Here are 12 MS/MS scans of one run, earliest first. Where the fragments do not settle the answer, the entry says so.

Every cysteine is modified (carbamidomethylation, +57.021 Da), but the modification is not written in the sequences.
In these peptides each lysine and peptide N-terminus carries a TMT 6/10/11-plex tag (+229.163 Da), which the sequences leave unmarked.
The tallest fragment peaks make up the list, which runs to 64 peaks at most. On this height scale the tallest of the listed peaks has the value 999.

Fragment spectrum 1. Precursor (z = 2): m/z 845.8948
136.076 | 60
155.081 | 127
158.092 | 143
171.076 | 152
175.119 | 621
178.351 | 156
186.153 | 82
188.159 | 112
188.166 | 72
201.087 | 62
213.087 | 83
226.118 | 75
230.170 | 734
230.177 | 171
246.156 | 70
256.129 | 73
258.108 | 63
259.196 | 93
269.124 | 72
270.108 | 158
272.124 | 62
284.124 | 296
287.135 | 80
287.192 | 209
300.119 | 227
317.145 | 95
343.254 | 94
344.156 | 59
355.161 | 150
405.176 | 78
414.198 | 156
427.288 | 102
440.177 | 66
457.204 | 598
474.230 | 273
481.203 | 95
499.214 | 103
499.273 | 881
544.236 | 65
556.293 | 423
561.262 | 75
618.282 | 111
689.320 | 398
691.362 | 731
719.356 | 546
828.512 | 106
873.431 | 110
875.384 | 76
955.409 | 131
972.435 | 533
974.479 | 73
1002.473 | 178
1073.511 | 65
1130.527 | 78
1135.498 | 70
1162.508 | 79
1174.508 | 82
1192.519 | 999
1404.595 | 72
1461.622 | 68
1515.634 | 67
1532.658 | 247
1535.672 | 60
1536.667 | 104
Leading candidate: GPDGYPGEAGSP[+15.9949]GER, 75%
Explained peaks: 136.076: immonium Y, 155.081: int PG, 158.092: y1-NH3, 171.076: int P[+15.9949]G, 175.119: y1, 201.087: int EA, 213.087: int PD, 230.170: whole tag, 258.108: int GEA, 259.196: a1, 270.108: int PDG, 284.124: int PGE, 287.135: y2-NH3, 287.192: b1, 300.119: int P[+15.9949]GE, 344.156: y3-NH3, 355.161: int PGEA, 457.204: y4-NH3, 474.230: y4, 499.214: int PGEAGS, 499.273: b3, 544.236: y5-NH3, 556.293: b4, 561.262: y5, 618.282: y6, 689.320: y7, 691.362: a5, 719.356: b5, 873.431: b7, 875.384: y9, 955.409: y10-NH3, 972.435: y10, 974.479: a8, 1002.473: b8, 1073.511: b9, 1130.527: b10, 1135.498: y11, 1174.508: y12-H2O, 1192.519: y12, 1404.595: y14

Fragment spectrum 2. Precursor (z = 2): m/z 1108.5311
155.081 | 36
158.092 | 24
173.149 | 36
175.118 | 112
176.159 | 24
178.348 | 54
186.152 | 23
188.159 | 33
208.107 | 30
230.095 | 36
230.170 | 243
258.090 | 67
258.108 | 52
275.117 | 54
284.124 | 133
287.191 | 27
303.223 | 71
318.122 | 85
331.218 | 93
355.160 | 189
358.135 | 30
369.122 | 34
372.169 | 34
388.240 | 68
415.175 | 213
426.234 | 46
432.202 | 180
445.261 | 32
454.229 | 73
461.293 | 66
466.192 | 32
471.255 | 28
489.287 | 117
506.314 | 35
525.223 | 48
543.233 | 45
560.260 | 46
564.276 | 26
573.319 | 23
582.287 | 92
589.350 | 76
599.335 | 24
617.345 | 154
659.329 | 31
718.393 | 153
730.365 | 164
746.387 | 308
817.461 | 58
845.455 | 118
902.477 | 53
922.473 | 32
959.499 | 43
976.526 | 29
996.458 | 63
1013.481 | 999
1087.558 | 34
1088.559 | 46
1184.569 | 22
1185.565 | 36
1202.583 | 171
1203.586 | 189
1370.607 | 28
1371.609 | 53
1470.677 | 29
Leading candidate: TGTQEVGGQDPGEAVQPCR selected as M+1, 90%
Formula: C87[13C]4H148N27[15N]O34S
Protein match: Opioid growth factor receptor (OGFR, Q9NZT2)
Explained peaks: 155.081: int PG, 158.092: y1-NH3, 175.118: y1, 230.095: int PC-CO, 230.170: whole tag, 258.090: int PC, 258.108: int QE, 284.124: int PGE, 303.223: a1, 318.122: y2-NH3, 331.218: b1, 355.160: int PGEA, 358.135: int GGQD, 388.240: b2, 415.175: y3-NH3, 432.202: y3, 454.229: int PGEAV, 461.293: a3, 489.287: b3, 543.233: y4-NH3, 560.260: y4, 582.287: int PGEAVQ, 589.350: a4, 599.335: b4-H2O, 617.345: b4, 659.329: y5, 718.393: a5, 730.365: y6, 746.387: b5, 817.461: a6, 845.455: b6, 902.477: b7, 959.499: b8, 996.458: y9-NH3, 1013.481: y9, 1087.558: b9, 1088.559: b9+i, 1184.569: b10-H2O, 1185.565: b10-NH3, 1202.583: b10, 1203.586: b10+i, 1370.607: y13, 1371.609: y13+i

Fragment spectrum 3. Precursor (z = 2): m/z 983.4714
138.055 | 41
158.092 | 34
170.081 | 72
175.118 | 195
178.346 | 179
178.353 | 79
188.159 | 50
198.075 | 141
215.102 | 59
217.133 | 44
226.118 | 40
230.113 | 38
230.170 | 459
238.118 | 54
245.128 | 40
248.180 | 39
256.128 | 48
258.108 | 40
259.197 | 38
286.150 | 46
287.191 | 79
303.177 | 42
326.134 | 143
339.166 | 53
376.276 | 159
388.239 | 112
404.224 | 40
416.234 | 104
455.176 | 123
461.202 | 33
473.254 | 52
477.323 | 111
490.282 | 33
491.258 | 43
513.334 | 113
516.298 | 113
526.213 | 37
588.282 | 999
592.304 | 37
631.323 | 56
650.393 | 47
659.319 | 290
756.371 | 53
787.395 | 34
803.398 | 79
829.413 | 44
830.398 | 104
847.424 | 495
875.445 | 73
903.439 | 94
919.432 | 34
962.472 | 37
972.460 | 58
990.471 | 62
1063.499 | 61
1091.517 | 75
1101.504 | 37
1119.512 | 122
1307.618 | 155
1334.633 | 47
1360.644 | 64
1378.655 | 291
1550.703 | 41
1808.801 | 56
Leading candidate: GEGDAPFSEPGTTSTQR, 99%
Formula: C79[13C]4H129N22[15N]O32
Protein match: Serine/arginine repetitive matrix protein 2 (SRRM2, Q9UQ35)
Explained peaks: 158.092: y1-NH3, 175.118: y1, 217.133: int PF-CO, 230.113: int TQ, 230.170: whole tag, 238.118: int PGT-H2O, 245.128: int PF, 256.128: int PGT, 259.197: a1, 286.150: y2-NH3, 287.191: b1, 303.177: y2, 388.239: a2, 404.224: y3, 416.234: b2, 461.202: int PFSE, 473.254: b3, 491.258: y4, 588.282: b4, 592.304: y5, 631.323: a5, 659.319: b5, 756.371: b6, 829.413: y8-H2O, 830.398: y8-NH3, 847.424: y8, 875.445: a7, 903.439: b7, 962.472: a8, 972.460: b8-H2O, 990.471: b8, 1063.499: y10, 1091.517: a9, 1101.504: b9-H2O, 1119.512: b9, 1307.618: y12, 1360.644: y13-H2O, 1378.655: y13, 1550.703: y15

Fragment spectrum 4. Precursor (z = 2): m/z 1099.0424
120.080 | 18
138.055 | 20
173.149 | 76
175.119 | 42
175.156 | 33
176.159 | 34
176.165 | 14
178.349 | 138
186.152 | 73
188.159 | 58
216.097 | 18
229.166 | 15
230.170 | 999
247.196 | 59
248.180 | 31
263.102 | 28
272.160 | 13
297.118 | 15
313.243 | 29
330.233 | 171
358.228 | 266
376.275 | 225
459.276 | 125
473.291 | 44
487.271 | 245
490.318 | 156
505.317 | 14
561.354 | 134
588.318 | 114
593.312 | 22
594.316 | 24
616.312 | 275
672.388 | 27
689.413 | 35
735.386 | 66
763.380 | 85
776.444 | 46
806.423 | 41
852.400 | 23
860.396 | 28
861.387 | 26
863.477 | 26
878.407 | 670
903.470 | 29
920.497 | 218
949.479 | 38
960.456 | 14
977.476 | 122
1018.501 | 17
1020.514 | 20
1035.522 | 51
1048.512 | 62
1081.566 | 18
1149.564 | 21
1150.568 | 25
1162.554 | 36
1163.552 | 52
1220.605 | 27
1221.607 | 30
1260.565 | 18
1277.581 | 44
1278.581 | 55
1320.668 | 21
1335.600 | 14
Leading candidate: QEEFDVANN[+0.9840]GSSQANK, 99%
Formula: C86[13C]8H147N23[15N]2O35
Protein match: Tripeptidyl-peptidase 2 (TPP2, P29144)
Explained peaks: 120.080: immonium F, 216.097: int SQ, 230.170: whole tag, 263.102: int FD, 330.233: a1, 358.228: b1, 376.275: y1, 459.276: a2, 473.291: y2-NH3, 487.271: b2, 490.318: y2, 561.354: y3, 588.318: a3, 616.312: b3, 672.388: y4-NH3, 689.413: y4, 735.386: a4, 763.380: b4, 776.444: y5, 860.396: b5-H2O, 861.387: b5-NH3, 863.477: y6, 878.407: b5, 903.470: y7-NH3, 920.497: y7, 949.479: a6, 960.456: b6-NH3, 977.476: b6, 1018.501: y8-NH3, 1020.514: a7, 1035.522: y8, 1048.512: b7, 1149.564: y9, 1150.568: y9+i, 1162.554: b8, 1163.552: b8+i, 1220.605: y10, 1221.607: y10+i, 1260.565: b9-NH3, 1277.581: b9, 1278.581: b9+i

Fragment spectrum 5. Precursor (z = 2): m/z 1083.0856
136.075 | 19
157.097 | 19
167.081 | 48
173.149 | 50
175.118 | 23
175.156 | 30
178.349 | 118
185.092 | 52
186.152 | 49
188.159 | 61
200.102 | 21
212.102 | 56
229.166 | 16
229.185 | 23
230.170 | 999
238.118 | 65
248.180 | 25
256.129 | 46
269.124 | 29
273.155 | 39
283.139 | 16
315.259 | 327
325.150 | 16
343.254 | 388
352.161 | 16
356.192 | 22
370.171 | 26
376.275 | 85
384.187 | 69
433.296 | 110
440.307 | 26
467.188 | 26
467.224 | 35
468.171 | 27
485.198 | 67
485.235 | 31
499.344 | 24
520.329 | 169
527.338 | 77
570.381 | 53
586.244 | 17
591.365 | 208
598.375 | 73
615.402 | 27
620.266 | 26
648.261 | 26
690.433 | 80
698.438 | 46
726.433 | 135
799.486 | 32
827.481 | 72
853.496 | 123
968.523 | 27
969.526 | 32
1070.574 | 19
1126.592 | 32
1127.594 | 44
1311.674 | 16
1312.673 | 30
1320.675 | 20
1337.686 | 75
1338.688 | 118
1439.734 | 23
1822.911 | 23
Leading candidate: LPSAQTPNGTDYVASGK selected as M+1, 95%
Formula: C89[13C]8H156N22[15N]2O31
Protein match: Protein PRRC2C (PRRC2C, Q9Y520)
Explained peaks: 136.075: immonium Y, 157.097: int PS-CO, 167.081: int PS-H2O, 185.092: int PS, 200.102: int AQ, 212.102: int PN, 230.170: whole tag, 238.118: int PSA-H2O, 256.129: int PSA, 269.124: int PNG, 315.259: a1, 343.254: b1, 370.171: int TPNG, 376.275: y1, 384.187: int PSAQ, 433.296: y2, 440.307: b2, 485.198: int PNGTD, 485.235: int PSAQT, 499.344: a3, 520.329: y3, 527.338: b3, 570.381: a4, 591.365: y4, 598.375: b4, 648.261: int PNGTDY, 690.433: y5, 698.438: a5, 726.433: b5, 799.486: a6, 827.481: b6, 853.496: y6, 968.523: y7, 969.526: y7+i, 1126.592: y9, 1127.594: y9+i, 1311.674: b11, 1312.673: b11+i, 1337.686: y11, 1338.688: y11+i

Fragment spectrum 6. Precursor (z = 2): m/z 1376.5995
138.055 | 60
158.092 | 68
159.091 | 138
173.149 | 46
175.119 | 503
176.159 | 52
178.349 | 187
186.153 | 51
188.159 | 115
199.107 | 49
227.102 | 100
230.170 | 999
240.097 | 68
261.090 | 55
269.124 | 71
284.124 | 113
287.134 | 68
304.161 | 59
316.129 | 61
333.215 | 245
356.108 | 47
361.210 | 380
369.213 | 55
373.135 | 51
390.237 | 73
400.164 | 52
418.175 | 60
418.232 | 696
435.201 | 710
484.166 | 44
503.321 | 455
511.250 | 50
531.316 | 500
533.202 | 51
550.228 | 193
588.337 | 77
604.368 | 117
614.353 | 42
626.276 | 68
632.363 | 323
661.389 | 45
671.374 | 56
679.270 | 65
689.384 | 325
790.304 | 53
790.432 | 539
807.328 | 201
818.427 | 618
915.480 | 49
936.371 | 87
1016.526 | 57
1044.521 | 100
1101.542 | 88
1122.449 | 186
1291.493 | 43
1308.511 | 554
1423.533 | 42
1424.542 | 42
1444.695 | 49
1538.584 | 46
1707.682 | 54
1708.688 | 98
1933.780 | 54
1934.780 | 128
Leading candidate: MGLTGEPEGLN[+0.9840]DGEWEQEDMER, 90%
Formula: C111[13C]4H175N28[15N]O45S2
Explained peaks: 158.092: y1-NH3, 159.091: immonium W, 175.119: y1, 199.107: int EP-CO, 227.102: int EP, 230.170: whole tag, 261.090: int ME, 284.124: int GEP, 287.134: y2-NH3, 304.161: y2, 316.129: int EW, 333.215: a1, 361.210: b1, 373.135: int QED, 390.237: a2, 418.175: y3-NH3, 418.232: b2, 435.201: y3, 503.321: a3, 531.316: b3, 533.202: y4-NH3, 550.228: y4, 604.368: a4, 614.353: b4-H2O, 632.363: b4, 661.389: a5, 671.374: b5-H2O, 679.270: y5, 689.384: b5, 790.304: y6-NH3, 790.432: a6, 807.328: y6, 818.427: b6, 915.480: b7, 936.371: y7, 1016.526: a8, 1044.521: b8, 1101.542: b9, 1122.449: y8, 1291.493: y10-NH3, 1308.511: y10, 1423.533: y11, 1424.542: y11+i, 1708.688: y14, 1934.780: y16

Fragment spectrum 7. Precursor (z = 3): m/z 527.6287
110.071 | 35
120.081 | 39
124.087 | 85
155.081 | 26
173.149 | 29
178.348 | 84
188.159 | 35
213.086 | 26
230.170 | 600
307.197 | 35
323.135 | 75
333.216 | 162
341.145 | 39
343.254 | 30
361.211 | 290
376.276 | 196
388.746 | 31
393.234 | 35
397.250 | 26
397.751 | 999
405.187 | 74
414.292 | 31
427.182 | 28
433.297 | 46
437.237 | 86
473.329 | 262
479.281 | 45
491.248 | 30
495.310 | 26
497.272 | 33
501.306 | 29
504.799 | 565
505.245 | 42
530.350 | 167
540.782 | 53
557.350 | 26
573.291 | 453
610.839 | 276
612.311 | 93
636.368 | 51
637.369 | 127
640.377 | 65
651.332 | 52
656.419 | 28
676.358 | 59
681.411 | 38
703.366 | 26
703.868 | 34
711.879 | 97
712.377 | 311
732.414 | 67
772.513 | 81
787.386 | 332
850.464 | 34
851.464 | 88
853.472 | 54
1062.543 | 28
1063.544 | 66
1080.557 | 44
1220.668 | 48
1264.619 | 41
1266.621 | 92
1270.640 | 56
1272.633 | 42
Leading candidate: no confident match

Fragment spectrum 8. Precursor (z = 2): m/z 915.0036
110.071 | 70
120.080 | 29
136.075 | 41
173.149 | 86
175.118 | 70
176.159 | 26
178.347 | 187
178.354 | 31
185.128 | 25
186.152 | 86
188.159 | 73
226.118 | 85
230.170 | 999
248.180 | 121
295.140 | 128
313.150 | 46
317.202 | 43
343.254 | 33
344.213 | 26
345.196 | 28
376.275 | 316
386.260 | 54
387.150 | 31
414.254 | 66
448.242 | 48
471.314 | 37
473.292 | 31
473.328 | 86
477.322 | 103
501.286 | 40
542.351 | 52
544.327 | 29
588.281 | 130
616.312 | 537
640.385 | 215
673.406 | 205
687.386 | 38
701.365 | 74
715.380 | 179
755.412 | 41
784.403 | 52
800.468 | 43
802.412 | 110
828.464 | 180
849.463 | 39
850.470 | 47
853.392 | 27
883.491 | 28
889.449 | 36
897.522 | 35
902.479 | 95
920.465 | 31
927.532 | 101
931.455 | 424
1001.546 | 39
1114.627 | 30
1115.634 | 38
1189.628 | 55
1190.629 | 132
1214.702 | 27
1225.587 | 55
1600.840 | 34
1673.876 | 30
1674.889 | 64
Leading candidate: PSSDVLVFDYTK, 99%
Formula: C79[13C]8H135N15[15N]2O25
Explained peaks: 120.080: immonium F, 136.075: immonium Y, 230.170: whole tag, 376.275: y1, 386.260: a2, 414.254: b2, 473.292: a3, 477.322: y2, 501.286: b3, 616.312: b4, 640.385: y3, 687.386: a5, 715.380: b5, 755.412: y4, 800.468: a6, 828.464: b6, 902.479: y5, 927.532: b7, 1001.546: y6, 1114.627: y7, 1115.634: y7+i, 1189.628: b9

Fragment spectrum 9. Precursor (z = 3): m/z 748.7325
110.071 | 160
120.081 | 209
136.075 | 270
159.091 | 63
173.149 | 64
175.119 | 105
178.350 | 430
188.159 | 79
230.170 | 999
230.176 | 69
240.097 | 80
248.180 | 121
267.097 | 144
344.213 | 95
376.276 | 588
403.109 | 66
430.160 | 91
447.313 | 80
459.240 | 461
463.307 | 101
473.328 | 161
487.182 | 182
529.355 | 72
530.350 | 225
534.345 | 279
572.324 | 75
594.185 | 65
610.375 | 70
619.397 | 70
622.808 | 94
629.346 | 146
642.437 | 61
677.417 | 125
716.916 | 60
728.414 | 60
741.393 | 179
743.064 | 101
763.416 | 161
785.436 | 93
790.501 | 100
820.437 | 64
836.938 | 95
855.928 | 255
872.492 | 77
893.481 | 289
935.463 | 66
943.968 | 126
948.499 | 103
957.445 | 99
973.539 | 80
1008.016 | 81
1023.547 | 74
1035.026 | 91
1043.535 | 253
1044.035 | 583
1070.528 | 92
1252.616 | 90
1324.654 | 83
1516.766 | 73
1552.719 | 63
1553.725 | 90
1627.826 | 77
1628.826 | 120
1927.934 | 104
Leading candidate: NDLGVGYLLLGDNDSAK plus a sodium ion in place of a proton (+21.982 Da), site not determined, 90%
Protein match: Aspartyl/asparaginyl beta-hydroxylase (Asph, Q8BSY0)
Explained peaks: 136.075: immonium Y, 230.170: whole tag, 344.213: b1, 376.276: y1, 447.313: y2, 459.240: b2, 534.345: y3, 572.324: b3, 629.346: b4, 728.414: b5, 743.064: precursor-NH3^3, 763.416: y5, 785.436: b6, 836.938: y14^2, 893.481: y15^2, 948.499: b7, 957.445: y7, 1070.528: y8

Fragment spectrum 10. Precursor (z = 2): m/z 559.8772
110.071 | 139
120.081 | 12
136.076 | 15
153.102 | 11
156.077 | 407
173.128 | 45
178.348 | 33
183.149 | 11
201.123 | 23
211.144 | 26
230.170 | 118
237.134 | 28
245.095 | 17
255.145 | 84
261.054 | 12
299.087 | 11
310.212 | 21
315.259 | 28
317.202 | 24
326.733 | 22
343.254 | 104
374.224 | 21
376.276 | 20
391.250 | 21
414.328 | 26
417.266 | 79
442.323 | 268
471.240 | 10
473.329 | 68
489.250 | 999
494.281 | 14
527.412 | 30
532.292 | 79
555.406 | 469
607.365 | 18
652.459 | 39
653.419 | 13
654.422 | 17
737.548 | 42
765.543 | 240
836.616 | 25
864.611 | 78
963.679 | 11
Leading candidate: LVIPLVVH, 99%
Formula: C52[13C]4H96N11[15N]O11
Explained peaks: 110.071: immonium H, 156.077: y1, 183.149: int IP-CO, 211.144: int IP, 230.170: whole tag, 237.134: y2-H2O, 255.145: y2, 310.212: int VIP, 315.259: a1, 343.254: b1, 414.328: a2, 442.323: b2, 527.412: a3, 555.406: b3, 652.459: b4, 737.548: a5, 765.543: b5, 836.616: a6, 864.611: b6, 963.679: b7

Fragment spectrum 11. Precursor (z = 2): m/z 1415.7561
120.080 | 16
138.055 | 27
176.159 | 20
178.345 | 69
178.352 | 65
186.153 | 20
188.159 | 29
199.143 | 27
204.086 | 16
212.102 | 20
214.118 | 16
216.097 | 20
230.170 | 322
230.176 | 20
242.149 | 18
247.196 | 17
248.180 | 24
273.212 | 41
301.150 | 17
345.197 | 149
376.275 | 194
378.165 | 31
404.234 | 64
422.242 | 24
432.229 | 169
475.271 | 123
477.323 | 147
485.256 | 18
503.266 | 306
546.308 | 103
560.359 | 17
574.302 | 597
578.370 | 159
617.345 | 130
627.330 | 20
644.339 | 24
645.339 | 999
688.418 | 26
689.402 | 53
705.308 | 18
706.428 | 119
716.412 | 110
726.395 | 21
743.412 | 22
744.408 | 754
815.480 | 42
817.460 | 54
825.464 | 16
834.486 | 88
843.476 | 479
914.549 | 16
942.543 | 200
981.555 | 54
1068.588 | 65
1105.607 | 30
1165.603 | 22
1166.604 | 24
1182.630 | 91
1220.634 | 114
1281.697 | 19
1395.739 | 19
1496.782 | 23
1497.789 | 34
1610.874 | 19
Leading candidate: DSAAAVVVYDITNVNSFQQTTK selected as M+1, 99%
Formula: C119[13C]8H203N29[15N]2O41
Explained peaks: 120.080: immonium F, 199.143: int VV, 214.118: int NV, 216.097: int TN, 230.170: whole tag, 242.149: int AAV, 301.150: int VNS, 345.197: b1, 376.275: y1, 378.165: int VYD, 404.234: a2, 432.229: b2, 475.271: a3, 477.323: y2, 485.256: b3-H2O, 503.266: b3, 546.308: a4, 560.359: y3-H2O, 574.302: b4, 578.370: y3, 617.345: a5, 627.330: b5-H2O, 645.339: b5, 688.418: y4-H2O, 689.402: y4-NH3, 706.428: y4, 716.412: a6, 726.395: b6-H2O, 744.408: b6, 815.480: a7, 817.460: y5-NH3, 825.464: b7-H2O, 834.486: y5, 843.476: b7, 914.549: a8, 942.543: b8, 981.555: y6, 1068.588: y7, 1105.607: b9, 1165.603: y8-NH3, 1166.604: y8-NH3+i, 1182.630: y8, 1220.634: b10, 1281.697: y9, 1395.739: y10, 1496.782: y11, 1497.789: y11+i

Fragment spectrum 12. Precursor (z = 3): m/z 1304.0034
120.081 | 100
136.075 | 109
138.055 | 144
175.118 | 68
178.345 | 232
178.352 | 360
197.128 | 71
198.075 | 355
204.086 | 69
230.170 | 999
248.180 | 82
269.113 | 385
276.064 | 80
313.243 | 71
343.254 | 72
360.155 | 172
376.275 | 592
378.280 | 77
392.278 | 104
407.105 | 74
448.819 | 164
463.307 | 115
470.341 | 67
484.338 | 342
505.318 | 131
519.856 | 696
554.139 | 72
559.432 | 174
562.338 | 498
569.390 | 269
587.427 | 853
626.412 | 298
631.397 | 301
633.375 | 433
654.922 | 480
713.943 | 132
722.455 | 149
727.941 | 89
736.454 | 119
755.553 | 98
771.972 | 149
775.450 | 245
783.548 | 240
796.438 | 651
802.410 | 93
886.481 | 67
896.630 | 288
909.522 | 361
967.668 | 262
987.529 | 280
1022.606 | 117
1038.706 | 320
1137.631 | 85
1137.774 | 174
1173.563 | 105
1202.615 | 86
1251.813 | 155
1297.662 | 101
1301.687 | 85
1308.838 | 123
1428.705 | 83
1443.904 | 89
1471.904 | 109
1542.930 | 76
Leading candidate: KPVIAAVNGYAFGGGCELAM[+15.9949]MCDIIYAGEK selected as M+1, 90% / KPVIAAVNGYAFGGGCELAMM[+15.9949]CDIIYAGEK selected as M+1, 5%
These differ only in where the modification sits.
Formula: C165[13C]12H281N38[15N]3O49S4
Protein match: Enoyl-CoA hydratase, mitochondrial (ECHS1, P30084)
Explained peaks (best match): 120.081: immonium F, 136.075: immonium Y, 197.128: int PV, 230.170: whole tag, 276.064: int CD, 376.275: y1, 392.278: b3^2, 407.105: int MCD, 448.819: b4^2, 484.338: b5^2, 505.318: y2, 519.856: b6^2, 554.139: int M[+15.9949]MCD, 559.432: a1, 562.338: y3, 569.390: b7^2, 587.427: b1, 626.412: b8^2, 633.375: y4, 654.922: b9^2, 727.941: b10-NH3^2, 736.454: b10^2, 755.553: a3, 771.972: b11^2, 783.548: b3, 796.438: y5, 896.630: b4, 909.522: y6, 967.668: b5, 1022.606: y7, 1038.706: b6, 1137.631: y8, 1137.774: b7, 1251.813: b8, 1297.662: y9, 1308.838: b9, 1428.705: y10, 1443.904: a10, 1471.904: b10, 1542.930: b11

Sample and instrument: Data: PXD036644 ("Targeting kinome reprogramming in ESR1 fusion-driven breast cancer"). Species in the dataset: Homo sapiens and Mus musculus. Sample conditions: material: patient-derived xenograft tumor; clinical group: ER-positive breast cancer; fraction: 05. Enzymatic digestion was performed using trypsin. Instrument used: LTQ Orbitrap. Fragmentation used: HCD.